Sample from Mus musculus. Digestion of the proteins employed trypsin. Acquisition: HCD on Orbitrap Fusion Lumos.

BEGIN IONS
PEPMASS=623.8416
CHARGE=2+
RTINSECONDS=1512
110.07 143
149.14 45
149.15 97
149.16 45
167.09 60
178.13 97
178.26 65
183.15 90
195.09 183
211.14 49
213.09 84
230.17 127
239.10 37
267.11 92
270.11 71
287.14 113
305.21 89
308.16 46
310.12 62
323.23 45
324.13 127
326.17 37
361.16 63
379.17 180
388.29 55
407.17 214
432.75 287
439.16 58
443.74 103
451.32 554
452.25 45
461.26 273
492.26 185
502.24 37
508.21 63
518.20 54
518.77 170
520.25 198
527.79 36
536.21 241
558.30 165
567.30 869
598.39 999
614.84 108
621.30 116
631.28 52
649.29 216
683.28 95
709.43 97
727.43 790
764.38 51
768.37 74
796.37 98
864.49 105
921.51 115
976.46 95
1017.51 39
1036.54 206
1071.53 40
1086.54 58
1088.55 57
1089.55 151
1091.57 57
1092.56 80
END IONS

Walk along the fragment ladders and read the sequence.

In neutral form, the 2+ precursor at m/z 623.8416 has a mass of 1245.669 Da.

y series read C-terminus first; origin at water plus a proton (19.018):
y1 451.32: +432.30 = K(+304.21)
y2 598.39: +147.07 = F
y3 727.43: +129.04 = E
y4 864.49: +137.06 = H
y5 921.51: +57.02 = G
y6 1036.54: +115.03 = D
Intact peptide (MH+) less the final y ion: 210.14 = possibly L/I + P (order not shown)

We read the b series from the N-terminus, starting from a proton (1.007):
b2 211.14: +210.13 = possibly L/I + P (order not shown)
b3 326.17: +115.03 = D
b5 520.25: +194.08 = possibly G + H (order not shown)
b6 649.29: +129.04 = E
b7 796.37: +147.08 = F
Subtracting water and the last b ion from MH+: 432.30 = K(+304.21)

What the steps support is <210.13>DGHEFK[TMTpro]; they leave the rest open.

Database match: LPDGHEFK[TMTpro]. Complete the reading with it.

LP accounts for the 210.13 gap (calc. 210.137).
Calculated mass 1245.668 Da; observed 1245.669 Da.

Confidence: very strong
Annotated peaks: {"y1": 451.32, "y2": 598.39, "y3": 727.43, "y4": 864.49, "y4^2": 432.75, "y5": 921.51, "y5^2": 461.26, "y6": 1036.54, "y6^2": 518.77, "y7^2": 567.30, "b2": 211.14, "b3": 326.17, "b5": 520.25, "b6": 649.29, "b7": 796.37, "y3-H2O": 709.43, "y5-H2O^2": 452.25, "y7-H2O^2": 558.30, "b3-H2O": 308.16, "b5-H2O": 502.24, "b6-H2O": 631.28, "a2": 183.15, "a5": 492.26, "a6": 621.30, "a7": 768.37, "precursor-H2O^2": 614.84, "internal-GH-CO": 167.09, "internal-GH": 195.09, "internal-PD": 213.09, "internal-HE": 267.11, "internal-PDG": 270.11, "internal-DGH": 310.12, "internal-GHE": 324.13, "internal-PDGH": 407.17, "internal-DGHE": 439.16, "internal-PDGHE": 536.21, "internal-PDGHEF": 683.28, "immonium H": 110.07, "whole tag": 305.21}